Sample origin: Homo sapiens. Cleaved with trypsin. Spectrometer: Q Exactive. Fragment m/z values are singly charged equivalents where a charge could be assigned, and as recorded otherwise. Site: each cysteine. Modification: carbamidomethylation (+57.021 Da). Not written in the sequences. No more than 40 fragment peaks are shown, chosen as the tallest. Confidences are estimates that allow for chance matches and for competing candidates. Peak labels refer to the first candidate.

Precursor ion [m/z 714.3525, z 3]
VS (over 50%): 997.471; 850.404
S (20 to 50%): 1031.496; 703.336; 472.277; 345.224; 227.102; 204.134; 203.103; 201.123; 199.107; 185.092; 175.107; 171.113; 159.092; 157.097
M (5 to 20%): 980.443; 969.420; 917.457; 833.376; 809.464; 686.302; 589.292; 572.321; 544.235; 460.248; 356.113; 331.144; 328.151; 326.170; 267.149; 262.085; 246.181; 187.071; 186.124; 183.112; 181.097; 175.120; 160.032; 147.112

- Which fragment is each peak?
  y1 +R 175.12; y3 +GL 345.22; y4 +D 460.25; y5 +E 589.29; y6 +N 703.34; y7 +F 850.40; y8 +F 997.47; b5 572.32; b9 917.46; b10 +N 1031.50; y6-NH3 686.30; y7-NH3 833.38; y8-NH3 980.44; int. GI 171.11; int. LS-H2O 183.11; int. LS 201.12; int. CGI 331.14

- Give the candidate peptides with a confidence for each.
    KCGILSSGNNLFFNEDGLR [0.99]

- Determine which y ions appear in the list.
  y1, y3, y4, y5, y6, y7 and y8.

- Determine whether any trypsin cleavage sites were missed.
  Count: 1. Location: after K1.

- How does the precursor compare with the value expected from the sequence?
  The error is -0.7 ppm relative to the theoretical m/z of 714.3530.